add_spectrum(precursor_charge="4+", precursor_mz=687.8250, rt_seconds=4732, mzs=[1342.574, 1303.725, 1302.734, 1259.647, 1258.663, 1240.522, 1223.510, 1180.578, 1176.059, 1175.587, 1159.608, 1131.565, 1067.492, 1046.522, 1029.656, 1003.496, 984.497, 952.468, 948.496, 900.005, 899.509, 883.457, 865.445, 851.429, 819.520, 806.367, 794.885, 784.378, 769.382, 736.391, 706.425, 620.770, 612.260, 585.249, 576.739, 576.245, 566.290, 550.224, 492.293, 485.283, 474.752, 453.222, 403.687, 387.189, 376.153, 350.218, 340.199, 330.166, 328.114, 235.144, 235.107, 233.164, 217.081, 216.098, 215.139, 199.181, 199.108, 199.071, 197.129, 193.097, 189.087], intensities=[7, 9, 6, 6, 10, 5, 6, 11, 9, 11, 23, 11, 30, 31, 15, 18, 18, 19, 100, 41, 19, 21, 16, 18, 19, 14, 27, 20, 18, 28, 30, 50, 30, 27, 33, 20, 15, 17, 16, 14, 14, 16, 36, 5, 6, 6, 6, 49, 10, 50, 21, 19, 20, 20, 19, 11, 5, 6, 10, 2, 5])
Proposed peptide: QYSHHSSVQDAISQLDSELM[Oxidation]DITK (0.90)
Molecular formula: C115H182N32O44S | Calculated mass: 2747.2708 Da | Bonds covered: 7 of 23 | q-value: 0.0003 | From protein: Nuclear pore complex protein Nup155 (Nup155, Q99P88) | Neutral mass: 2747.271 Da | Residues the ladder does not order: Q1-D10, I12-Q14, L19-K24
Fragment annotation: 736.391 is y6; 865.445 is y7 +E; 952.468 is y8 +S; 1067.492 is y9 +D; 1180.578 is y10 +L; 585.249 is b10++; 1240.522 is b11 +A; 620.770 is b11++; 1003.496 is y9-CH4SO; 576.245 is b10-H2O++; 576.739 is b10-NH3++; 1223.510 is b11-NH3; 612.260 is b11-NH3++; 330.166 is int(SEL); 376.153 is int(LM[Oxidation]D); 387.189 is int(DAIS)

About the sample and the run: This sample is of Mus musculus origin. Experimental condition: material: nuclear extract; extract: GFP-trap immunoprecipitate. The digestion used trypsin. For these measurements the instrument was Q Exactive HF-X and fragmentation was done by HCD.